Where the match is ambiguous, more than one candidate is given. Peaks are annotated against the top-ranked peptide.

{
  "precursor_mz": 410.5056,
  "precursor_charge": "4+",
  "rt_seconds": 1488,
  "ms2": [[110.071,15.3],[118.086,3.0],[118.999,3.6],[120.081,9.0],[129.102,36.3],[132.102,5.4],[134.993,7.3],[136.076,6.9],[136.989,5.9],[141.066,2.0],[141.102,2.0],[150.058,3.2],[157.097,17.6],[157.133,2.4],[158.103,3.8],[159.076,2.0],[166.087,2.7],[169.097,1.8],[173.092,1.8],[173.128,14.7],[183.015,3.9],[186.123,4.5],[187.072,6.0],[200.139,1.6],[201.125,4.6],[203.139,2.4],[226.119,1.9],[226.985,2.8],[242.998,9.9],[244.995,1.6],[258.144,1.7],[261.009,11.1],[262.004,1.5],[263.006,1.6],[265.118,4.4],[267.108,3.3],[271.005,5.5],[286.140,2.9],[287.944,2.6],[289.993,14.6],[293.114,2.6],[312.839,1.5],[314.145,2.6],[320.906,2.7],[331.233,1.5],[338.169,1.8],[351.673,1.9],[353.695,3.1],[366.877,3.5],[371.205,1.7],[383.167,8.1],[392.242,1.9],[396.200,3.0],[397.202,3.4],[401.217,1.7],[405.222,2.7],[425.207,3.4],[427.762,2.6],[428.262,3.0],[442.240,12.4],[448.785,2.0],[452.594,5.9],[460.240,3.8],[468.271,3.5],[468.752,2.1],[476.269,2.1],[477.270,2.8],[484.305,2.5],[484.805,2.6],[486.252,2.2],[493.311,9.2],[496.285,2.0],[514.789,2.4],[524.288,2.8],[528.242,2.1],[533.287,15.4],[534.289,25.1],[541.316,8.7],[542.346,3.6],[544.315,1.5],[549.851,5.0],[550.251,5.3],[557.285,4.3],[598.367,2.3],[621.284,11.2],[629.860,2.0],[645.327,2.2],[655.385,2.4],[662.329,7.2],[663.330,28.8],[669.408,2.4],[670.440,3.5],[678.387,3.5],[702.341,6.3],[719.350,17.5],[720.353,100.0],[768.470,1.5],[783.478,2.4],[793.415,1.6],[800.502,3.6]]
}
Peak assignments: y_1+ (132.102); y_2+ (203.139); y_3+ (331.233); y_8+ (800.502); y_10++ (493.311); y_11++ (549.851); b_4+ (371.205); b_5+ (442.240); b_6+ (541.316); b_11++ (477.270); y_8-NH3+ (783.478); y_8-NH3++ (392.242); y_10-NH3++ (484.805); b_2-NH3+ (226.119); b_5-NH3+ (425.207); b_6-NH3+ (524.288); b_11-H2O++ (468.271)
Likeliest peptide: KNAGAVIGKGGKNIKAL (90%)
Mods: none
Precursor error: -0.5 ppm
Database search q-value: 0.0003
Protein match: Heterogeneous nuclear ribonucleoprotein K (HNRNPK, P61978)
Species: Homo sapiens
Precursor neutral mass: 1637.993 Da
Stretches of unproven order: K1-G4, G8-K9, K12-I14
Probably co-isolated: VGEGARMV, 2+, precursor 409.71. Ions: y_1+ (118.086); b_2+ (157.097); b_3+ (286.140); y_5+ (533.287); y_6+ (662.329); y_7+ (719.350)

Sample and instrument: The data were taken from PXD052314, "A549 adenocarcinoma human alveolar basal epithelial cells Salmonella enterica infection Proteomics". Species listed for the study: Escherichia coli and Homo sapiens. Experimental condition: strain: A549; material: cells. The peptides under study were measured in the absence of a protease digestion step. Note that the data were acquired on Orbitrap Exploris 480 with HCD fragmentation.